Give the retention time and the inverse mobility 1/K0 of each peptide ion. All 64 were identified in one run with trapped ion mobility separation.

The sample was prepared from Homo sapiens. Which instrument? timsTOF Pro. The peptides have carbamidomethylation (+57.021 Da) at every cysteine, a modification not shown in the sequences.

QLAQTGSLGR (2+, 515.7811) RT 26.0 min; 1/K0 = 0.837
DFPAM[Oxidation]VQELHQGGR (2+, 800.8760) RT 43.7 min; 1/K0 = 1.062
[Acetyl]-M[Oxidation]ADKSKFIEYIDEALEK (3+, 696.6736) RT 79.2 min; 1/K0 = 0.863
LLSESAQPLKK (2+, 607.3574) RT 28.2 min; 1/K0 = 0.952
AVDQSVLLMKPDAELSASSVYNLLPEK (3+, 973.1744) RT 90.8 min; 1/K0 = 1.052
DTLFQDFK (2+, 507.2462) RT 61.5 min; 1/K0 = 0.842
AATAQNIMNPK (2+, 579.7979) RT 28.6 min; 1/K0 = 0.900
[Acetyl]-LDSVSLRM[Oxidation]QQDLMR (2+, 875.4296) RT 49.3 min; 1/K0 = 1.092
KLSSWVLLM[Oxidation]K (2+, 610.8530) RT 52.2 min; 1/K0 = 0.934
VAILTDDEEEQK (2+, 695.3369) RT 38.6 min; 1/K0 = 0.980
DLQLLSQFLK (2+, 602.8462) RT 94.5 min; 1/K0 = 0.917
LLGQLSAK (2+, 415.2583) RT 34.5 min; 1/K0 = 0.788
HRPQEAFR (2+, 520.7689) RT 1.8 min; 1/K0 = 0.850
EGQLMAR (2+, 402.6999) RT 18.1 min; 1/K0 = 0.761
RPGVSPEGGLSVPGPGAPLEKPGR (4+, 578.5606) RT 48.0 min; 1/K0 = 0.893
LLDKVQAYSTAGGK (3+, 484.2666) RT 40.1 min; 1/K0 = 0.814
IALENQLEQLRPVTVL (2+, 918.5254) RT 88.5 min; 1/K0 = 1.109
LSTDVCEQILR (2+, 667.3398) RT 53.5 min; 1/K0 = 0.960
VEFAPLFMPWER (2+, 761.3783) RT 97.7 min; 1/K0 = 1.009
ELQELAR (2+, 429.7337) RT 35.5 min; 1/K0 = 0.795
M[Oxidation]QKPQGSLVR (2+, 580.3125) RT 14.7 min; 1/K0 = 0.896
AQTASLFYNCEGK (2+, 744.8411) RT 43.3 min; 1/K0 = 1.000
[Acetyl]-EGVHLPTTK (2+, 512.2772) RT 44.7 min; 1/K0 = 0.893
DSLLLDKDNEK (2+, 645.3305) RT 32.6 min; 1/K0 = 0.970
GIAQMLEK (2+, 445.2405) RT 43.9 min; 1/K0 = 0.791
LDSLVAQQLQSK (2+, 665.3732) RT 47.1 min; 1/K0 = 0.959
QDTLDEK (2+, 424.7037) RT 8.0 min; 1/K0 = 0.778
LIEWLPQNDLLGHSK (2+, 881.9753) RT 72.7 min; 1/K0 = 1.116
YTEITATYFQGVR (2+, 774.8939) RT 60.4 min; 1/K0 = 1.032
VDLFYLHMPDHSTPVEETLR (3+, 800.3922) RT 74.4 min; 1/K0 = 0.968
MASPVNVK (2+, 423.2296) RT 29.1 min; 1/K0 = 0.796
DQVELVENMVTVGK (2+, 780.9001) RT 71.6 min; 1/K0 = 1.035
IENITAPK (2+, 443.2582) RT 34.3 min; 1/K0 = 0.820
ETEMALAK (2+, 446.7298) RT 25.7 min; 1/K0 = 0.793
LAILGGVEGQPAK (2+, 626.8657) RT 52.2 min; 1/K0 = 0.944
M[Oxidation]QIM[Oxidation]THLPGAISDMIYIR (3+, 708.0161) RT 76.1 min; 1/K0 = 0.875
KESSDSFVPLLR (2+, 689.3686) RT 54.2 min; 1/K0 = 0.967
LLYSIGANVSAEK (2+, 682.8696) RT 53.2 min; 1/K0 = 0.984
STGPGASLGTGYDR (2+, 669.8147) RT 33.2 min; 1/K0 = 0.948
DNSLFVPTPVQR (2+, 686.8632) RT 60.5 min; 1/K0 = 0.948
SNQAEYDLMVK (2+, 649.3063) RT 44.5 min; 1/K0 = 0.940
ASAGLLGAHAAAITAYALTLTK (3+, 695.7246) RT 84.8 min; 1/K0 = 0.891
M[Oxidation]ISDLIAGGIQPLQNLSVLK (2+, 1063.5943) RT 98.8 min; 1/K0 = 1.224
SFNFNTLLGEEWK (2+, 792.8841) RT 88.1 min; 1/K0 = 1.023
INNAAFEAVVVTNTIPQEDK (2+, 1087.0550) RT 71.1 min; 1/K0 = 1.220
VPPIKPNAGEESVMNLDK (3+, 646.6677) RT 50.5 min; 1/K0 = 0.855
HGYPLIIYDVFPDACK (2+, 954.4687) RT 84.1 min; 1/K0 = 1.150
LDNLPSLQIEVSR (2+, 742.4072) RT 72.1 min; 1/K0 = 1.040
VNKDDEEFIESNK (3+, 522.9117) RT 28.8 min; 1/K0 = 0.781
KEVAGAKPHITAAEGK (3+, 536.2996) RT 15.3 min; 1/K0 = 0.835
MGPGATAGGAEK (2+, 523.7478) RT 16.9 min; 1/K0 = 0.825
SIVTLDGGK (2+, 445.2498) RT 34.9 min; 1/K0 = 0.777
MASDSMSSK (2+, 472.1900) RT 13.2 min; 1/K0 = 0.801
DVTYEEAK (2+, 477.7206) RT 21.7 min; 1/K0 = 0.811
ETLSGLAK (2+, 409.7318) RT 28.7 min; 1/K0 = 0.779
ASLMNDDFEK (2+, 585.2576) RT 42.5 min; 1/K0 = 0.906
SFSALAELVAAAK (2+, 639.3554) RT 83.4 min; 1/K0 = 0.987
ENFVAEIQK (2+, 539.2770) RT 44.2 min; 1/K0 = 0.872
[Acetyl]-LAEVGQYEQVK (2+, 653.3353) RT 52.1 min; 1/K0 = 0.964
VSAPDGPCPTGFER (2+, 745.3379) RT 41.8 min; 1/K0 = 0.961
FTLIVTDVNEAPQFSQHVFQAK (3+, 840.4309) RT 80.8 min; 1/K0 = 1.081
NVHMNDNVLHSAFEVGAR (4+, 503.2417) RT 52.0 min; 1/K0 = 0.794
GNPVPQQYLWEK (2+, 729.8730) RT 54.5 min; 1/K0 = 1.005
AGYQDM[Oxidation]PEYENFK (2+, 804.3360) RT 41.9 min; 1/K0 = 1.036